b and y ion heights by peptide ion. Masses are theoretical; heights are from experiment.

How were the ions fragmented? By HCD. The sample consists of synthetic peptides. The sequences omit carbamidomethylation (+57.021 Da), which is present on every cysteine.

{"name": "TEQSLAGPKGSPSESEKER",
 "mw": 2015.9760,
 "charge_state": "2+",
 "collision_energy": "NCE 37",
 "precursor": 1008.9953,
 "ms2": [[175.119,46,"y1"],[231.098,24,"b2"],[359.156,27,"b3"],[432.257,24,"y3"],[446.188,40,"b4"],[648.331,27,"y5"],[665.833,17,"y12²⁺"],[694.344,19,"y13²⁺"],[729.863,16,"y14²⁺"],[786.405,17,"y15²⁺"],[829.921,19,"y16²⁺"],[893.950,11,"y17²⁺"],[961.458,75,"y8"],[1048.491,24,"y9"],[1105.512,82,"y10"],[1233.607,13,"y11"],[1330.660,78,"y12"],[1387.681,100,"y13"],[1458.718,69,"y14"],[1658.834,11,"y16"]]}

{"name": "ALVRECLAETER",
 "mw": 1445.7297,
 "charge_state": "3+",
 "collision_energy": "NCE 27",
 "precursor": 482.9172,
 "ms2": [[175.119,5,"y1"],[185.128,11,"b2"],[304.162,2,"y2"],[365.189,6,"b6²⁺"],[405.209,13,"y3"],[421.731,2,"b7²⁺"],[534.252,29,"y4"],[582.277,11,"y9²⁺"],[605.289,32,"y5"],[631.812,100,"y10²⁺"],[688.354,12,"y11²⁺"],[718.373,3,"y6"],[729.371,20,"b6"],[842.455,9,"b7"],[913.492,3,"b8"]]}

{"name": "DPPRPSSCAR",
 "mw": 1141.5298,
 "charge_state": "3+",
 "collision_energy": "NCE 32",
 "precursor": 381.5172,
 "ms2": [[175.119,4,"y1"],[213.087,2,"b2"],[246.156,2,"y2"],[339.155,2,"y6²⁺"],[406.187,2,"y3"],[417.206,5,"y7²⁺"],[465.732,100,"y8²⁺"],[466.241,43,"b4"],[493.219,2,"y4"],[514.259,4,"y9²⁺"],[580.251,3,"y5"],[677.304,30,"y6"]]}

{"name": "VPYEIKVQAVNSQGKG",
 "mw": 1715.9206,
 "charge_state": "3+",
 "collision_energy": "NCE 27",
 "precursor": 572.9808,
 "ms2": [[197.128,21,"b2"],[204.134,4,"y2"],[261.156,8,"y3"],[476.246,8,"y5"],[514.792,4,"b9²⁺"],[558.312,12,"y11²⁺"],[564.327,4,"b10²⁺"],[590.289,21,"y6"],[614.854,21,"y12²⁺"],[679.375,38,"y13²⁺"],[689.358,8,"y7"],[730.413,4,"b6"],[760.395,12,"y8"],[760.907,100,"y14²⁺"],[809.433,46,"y15²⁺"],[888.453,8,"y9"],[987.522,4,"y10"]]}

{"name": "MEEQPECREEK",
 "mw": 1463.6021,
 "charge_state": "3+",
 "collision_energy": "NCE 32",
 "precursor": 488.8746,
 "ms2": [[147.113,9,"y1"],[261.090,24,"b2"],[276.155,9,"y2"],[361.169,6,"y5²⁺"],[390.133,5,"b3"],[425.690,2,"y6²⁺"],[474.216,79,"y7²⁺"],[518.192,1,"b4"],[538.245,6,"y8²⁺"],[561.299,4,"y4"],[602.767,22,"y9²⁺"],[667.288,52,"y10²⁺"],[721.330,17,"y5"],[850.372,9,"y6"],[947.425,100,"y7"],[1075.484,3,"y8"]]}

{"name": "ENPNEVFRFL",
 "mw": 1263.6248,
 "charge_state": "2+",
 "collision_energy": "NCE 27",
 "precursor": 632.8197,
 "ms2": [[132.102,4,"y1"],[244.093,18,"b2"],[279.170,6,"y2"],[341.146,11,"b3"],[435.271,11,"y3"],[511.277,100,"y8²⁺"],[582.340,30,"y4"],[584.231,3,"b5"],[681.408,22,"y5"],[810.451,15,"y6"],[924.494,12,"y7"],[1021.547,42,"y8"]]}

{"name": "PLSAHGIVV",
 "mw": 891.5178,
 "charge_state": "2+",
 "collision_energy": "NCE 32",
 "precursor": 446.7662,
 "ms2": [[118.086,12,"y1"],[211.144,9,"b2"],[217.155,23,"y2"],[253.640,24,"b5²⁺"],[282.150,100,"b6²⁺"],[298.176,3,"b3"],[338.692,37,"b7²⁺"],[369.213,3,"b4"],[388.227,5,"b8²⁺"],[506.272,7,"b5"],[524.319,5,"y5"],[563.294,57,"b6"],[676.378,26,"b7"],[682.388,6,"y7"],[775.446,4,"b8"],[795.472,4,"y8"]]}

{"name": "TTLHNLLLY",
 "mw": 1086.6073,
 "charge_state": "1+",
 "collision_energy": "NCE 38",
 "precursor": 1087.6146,
 "ms2": [[182.081,2,"y1"],[203.103,10,"b2"],[295.165,2,"y2"],[453.246,63,"b4"],[567.289,100,"b5"],[680.373,49,"b6"],[793.457,7,"b7"]]}

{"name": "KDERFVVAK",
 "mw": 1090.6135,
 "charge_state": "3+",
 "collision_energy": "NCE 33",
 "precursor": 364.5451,
 "ms2": [[147.113,100,"y1"],[218.150,67,"y2"],[244.129,6,"b2"],[265.140,4,"b4²⁺"],[317.218,17,"y3"],[338.674,10,"b5²⁺"],[360.232,4,"y6²⁺"],[388.208,21,"b6²⁺"],[416.287,2,"y4"],[424.753,29,"y7²⁺"],[437.743,6,"b7²⁺"],[482.267,42,"y8²⁺"],[529.273,4,"b4"],[563.355,2,"y5"],[676.341,8,"b5"],[775.410,15,"b6"],[874.478,2,"b7"]]}

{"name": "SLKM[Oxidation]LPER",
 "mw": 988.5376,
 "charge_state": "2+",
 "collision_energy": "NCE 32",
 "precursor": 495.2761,
 "ms2": [[175.119,21,"y1"],[201.123,14,"b2"],[304.162,2,"y2"],[329.218,9,"b3"],[395.218,100,"y6²⁺"],[401.214,48,"y3"],[451.760,17,"y7²⁺"],[476.254,7,"b4"],[514.298,48,"y4"],[589.338,6,"b5"],[661.334,72,"y5"],[789.429,43,"y6"],[815.433,2,"b7"]]}